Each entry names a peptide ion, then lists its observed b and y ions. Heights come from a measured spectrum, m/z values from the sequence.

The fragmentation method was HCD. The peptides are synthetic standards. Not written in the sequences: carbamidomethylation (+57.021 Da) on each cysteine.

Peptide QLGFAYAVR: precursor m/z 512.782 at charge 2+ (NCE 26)
[175.119,11%] <y1>; [242.150,17%] <b2>; [274.187,8%] <y2>; [290.166,1%] <y5++>; [299.171,5%] <b3>; [345.224,26%] <y3>; [363.700,4%] <y6++>; [446.240,1%] <b4>;
[508.288,60%] <y4>; [579.325,85%] <y5>; [726.393,13%] <y6>; [783.415,100%] <y7>; [896.499,9%] <y8>

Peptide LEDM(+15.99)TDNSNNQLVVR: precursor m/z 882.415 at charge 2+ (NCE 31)
[175.119,62%] <y1>; [243.134,27%] <b2>; [274.187,100%] <y2>; [358.161,47%] <b3>; [373.256,87%] <y3>; [486.340,56%] <y4>; [505.196,18%] <b4>; [606.244,7%] <b5>;
[614.398,28%] <y5>; [703.838,4%] <y12++>; [721.271,9%] <b6>; [728.441,38%] <y6>; [761.352,1%] <y13++>; [835.314,6%] <b7>; [842.484,51%] <y7>; [922.346,4%] <b8>;
[929.516,85%] <y8>; [1036.389,2%] <b9>; [1043.559,78%] <y9>; [1150.432,2%] <b10>; [1158.586,82%] <y10>; [1259.634,70%] <y11>; [1278.490,3%] <b11>; [1406.669,5%] <y12>;
[1521.696,9%] <y13>

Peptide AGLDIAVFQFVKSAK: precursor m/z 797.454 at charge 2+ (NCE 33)
[129.066,4%] <b2>; [147.113,10%] <y1>; [218.150,5%] <y2>; [242.150,19%] <b3>; [305.182,21%] <y3>; [357.177,100%] <b4>; [433.277,27%] <y4>; [470.261,19%] <b5>;
[477.774,3%] <y8++>; [532.345,13%] <y5>; [541.298,21%] <b6>; [562.827,7%] <y10++>; [619.369,11%] <y11++>; [640.366,8%] <b7>; [676.882,11%] <y12++>; [679.414,16%] <y6>;
[733.424,5%] <y13++>; [761.935,5%] <y14++>; [787.435,3%] <b8>; [807.472,17%] <y7>; [915.493,2%] <b9>; [954.541,70%] <y8>; [1053.609,48%] <y9>; [1062.562,2%] <b10>;
[1124.646,75%] <y10>; [1161.630,1%] <b11>; [1237.730,15%] <y11>; [1352.757,12%] <y12>; [1376.757,1%] <b13>; [1447.794,1%] <b14>; [1465.841,1%] <y13>

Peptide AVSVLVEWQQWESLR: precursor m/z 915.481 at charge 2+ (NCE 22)
[171.113,5%] <b2>; [175.119,15%] <y1>; [258.145,5%] <b3>; [288.203,7%] <y2>; [357.213,18%] <b4>; [375.235,33%] <y3>; [470.297,39%] <b5>; [504.278,27%] <y4>;
[569.366,24%] <b6>; [680.836,2%] <y10++>; [690.357,30%] <y5>; [698.408,23%] <b7>; [737.378,14%] <y11++>; [786.912,8%] <y12++>; [818.416,33%] <y6>; [830.428,14%] <y13++>;
[884.488,17%] <b8>; [946.474,46%] <y7>; [1012.546,13%] <b9>; [1132.553,75%] <y8>; [1140.605,15%] <b10>; [1261.596,100%] <y9>; [1326.684,12%] <b11>; [1360.664,67%] <y10>;
[1455.727,15%] <b12>; [1473.749,36%] <y11>; [1542.759,4%] <b13>; [1655.843,2%] <b14>; [1659.849,4%] <y13>

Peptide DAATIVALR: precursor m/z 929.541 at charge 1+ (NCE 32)
[175.119,49%] <y1>; [187.071,3%] <b2>; [258.108,8%] <b3>; [288.203,7%] <y2>; [359.156,34%] <b4>; [359.240,7%] <y3>; [458.309,6%] <y4>; [472.240,26%] <b5>;
[571.309,19%] <b6>; [571.393,3%] <y5>; [642.346,13%] <b7>; [672.440,2%] <y6>; [743.477,4%] <y7>; [755.430,2%] <b8>; [814.515,100%] <y8>

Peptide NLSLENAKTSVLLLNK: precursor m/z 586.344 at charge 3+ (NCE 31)
[147.113,23%] <y1>; [228.134,33%] <b2>; [244.166,3%] <y4++>; [261.156,44%] <y2>; [315.166,4%] <b3>; [374.240,19%] <y3>; [486.261,1%] <b9++>; [487.324,16%] <y4>;
[508.329,2%] <y9++>; [543.848,1%] <y10++>; [600.408,16%] <y5>; [600.869,14%] <y11++>; [665.390,19%] <y12++>; [699.476,5%] <y6>; [721.932,19%] <y13++>; [765.448,100%] <y14++>;
[887.556,18%] <y8>; [971.516,2%] <b9>; [1015.651,6%] <y9>; [1086.688,4%] <y10>; [1200.731,4%] <y11>; [1329.774,2%] <y12>; [1383.784,1%] <b13>

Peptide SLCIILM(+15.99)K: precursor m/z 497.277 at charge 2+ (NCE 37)
[147.113,23%] <y1>; [201.123,42%] <b2>; [260.662,1%] <y4++>; [294.148,100%] <y2>; [361.154,33%] <b3>; [397.219,3%] <y6++>; [407.232,89%] <y3>; [474.238,4%] <b4>;
[520.316,60%] <y4>; [587.322,1%] <b5>; [633.400,27%] <y5>; [793.431,28%] <y6>

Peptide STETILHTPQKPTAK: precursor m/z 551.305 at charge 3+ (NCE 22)
[147.113,2%] <y1>; [189.087,34%] <b2>; [318.130,4%] <b3>; [385.232,3%] <y7++>; [416.250,3%] <y4>; [419.177,6%] <b4>; [435.756,4%] <y8++>; [504.285,7%] <y9++>;
[532.261,4%] <b5>; [560.827,20%] <y10++>; [617.369,17%] <y11++>; [667.893,49%] <y12++>; [732.414,100%] <y13++>; [753.402,4%] <b14++>; [782.404,2%] <b7>; [782.938,5%] <y14++>;
[870.504,2%] <y8>; [883.452,2%] <b8>

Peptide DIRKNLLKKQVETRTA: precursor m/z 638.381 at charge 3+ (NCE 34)
[191.103,11%] <y2>; [229.118,15%] <b2>; [257.161,7%] <b4++>; [314.182,5%] <b5++>; [347.204,4%] <y3>; [370.724,6%] <b6++>; [385.219,13%] <b3>; [427.266,4%] <b7++>;
[448.251,65%] <y4>; [466.762,22%] <y8++>; [491.314,12%] <b8++>; [513.314,7%] <b4>; [530.809,12%] <y9++>; [555.361,13%] <b9++>; [577.294,53%] <y5>; [619.391,7%] <b10++>;
[627.357,18%] <b5>; [676.362,80%] <y6>; [740.441,30%] <b6>; [804.421,100%] <y7>; [853.525,33%] <b7>; [932.516,47%] <y8>; [981.620,26%] <b8>; [1060.611,9%] <y9>

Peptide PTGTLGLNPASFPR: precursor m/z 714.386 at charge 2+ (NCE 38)
[175.119,6%] <y1>; [199.108,27%] <b2>; [256.129,20%] <b3>; [272.172,22%] <y2>; [357.177,23%] <b4>; [419.240,8%] <y3>; [470.261,3%] <b5>; [506.272,10%] <y4>;
[527.282,4%] <b6>; [577.309,6%] <y5>; [640.366,3%] <b7>; [674.362,85%] <y6>; [754.409,3%] <b8>; [788.405,47%] <y7>; [901.489,23%] <y8>; [958.510,100%] <y9>;
[1071.595,36%] <y10>; [1172.642,10%] <y11>; [1229.664,39%] <y12>; [1330.711,22%] <y13>

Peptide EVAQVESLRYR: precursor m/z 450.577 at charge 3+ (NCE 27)
[175.119,2%] <y1>; [229.118,5%] <b2>; [304.187,1%] <y4++>; [338.182,1%] <y2>; [347.703,9%] <y5++>; [412.225,22%] <y6++>; [461.759,63%] <y7++>; [494.283,1%] <y3>;
[525.788,35%] <y8++>; [561.307,100%] <y9++>; [610.841,4%] <y10++>

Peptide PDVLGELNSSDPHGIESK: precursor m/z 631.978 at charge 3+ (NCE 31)
[147.113,16%] <y1>; [213.087,96%] <b2>; [234.145,35%] <y2>; [312.155,100%] <b3>; [335.680,13%] <y6++>; [363.187,16%] <y3>; [384.206,65%] <y7++>; [425.239,20%] <b4>;
[441.719,2%] <y8++>; [476.271,4%] <y4>; [482.261,5%] <b5>; [485.235,4%] <y9++>; [528.751,9%] <y10++>; [533.293,32%] <y5>; [585.773,13%] <y11++>; [611.304,21%] <b6>;
[642.315,21%] <y12++>; [670.352,13%] <y6>; [681.320,3%] <b13++>; [706.836,4%] <y13++>; [709.831,3%] <b14++>; [724.388,10%] <b7>; [735.347,43%] <y14++>; [767.405,66%] <y7>;
[791.889,28%] <y15++>; [830.894,3%] <b16++>; [838.430,5%] <b8>; [841.423,13%] <y16++>; [874.410,5%] <b17++>; [882.432,8%] <y8>; [898.937,10%] <y17++>; [969.464,13%] <y9>;
[1056.496,15%] <y10>; [1127.521,16%] <b11>; [1170.539,13%] <y11>; [1283.623,5%] <y12>; [1469.687,2%] <y14>

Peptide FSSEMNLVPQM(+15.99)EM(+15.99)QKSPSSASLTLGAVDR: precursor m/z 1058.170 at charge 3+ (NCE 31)
[175.119,84%] <y1>; [235.108,17%] <b2>; [290.146,9%] <y2>; [389.214,9%] <y3>; [451.182,14%] <b4>; [517.273,38%] <y5>; [630.357,19%] <y6>; [696.266,8%] <b6>;
[731.405,35%] <y7>; [809.350,24%] <b7>; [844.489,7%] <y8>; [931.521,24%] <y9>; [1002.558,17%] <y10>; [1020.490,7%] <y19++>; [1084.520,11%] <y20++>; [1089.590,13%] <y11>;
[1133.046,28%] <y21++>; [1176.622,11%] <y12>; [1273.675,100%] <y13>; [1360.707,67%] <y14>; [1488.802,15%] <y15>; [1616.860,14%] <y16>

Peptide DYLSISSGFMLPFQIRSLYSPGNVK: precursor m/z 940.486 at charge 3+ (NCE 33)
[147.113,10%] <y1>; [279.098,100%] <b2>; [392.182,41%] <b3>; [479.214,37%] <b4>; [514.298,66%] <y5>; [601.330,18%] <y6>; [803.441,77%] <y14++>; [859.983,35%] <y15++>;
[925.503,24%] <y16++>; [999.037,22%] <y17++>; [1027.548,38%] <y18++>; [1028.532,26%] <b18++>; [1071.064,31%] <y19++>; [1114.580,81%] <y20++>; [1171.122,14%] <y21++>; [1214.638,20%] <y22++>;
[1605.875,56%] <y14>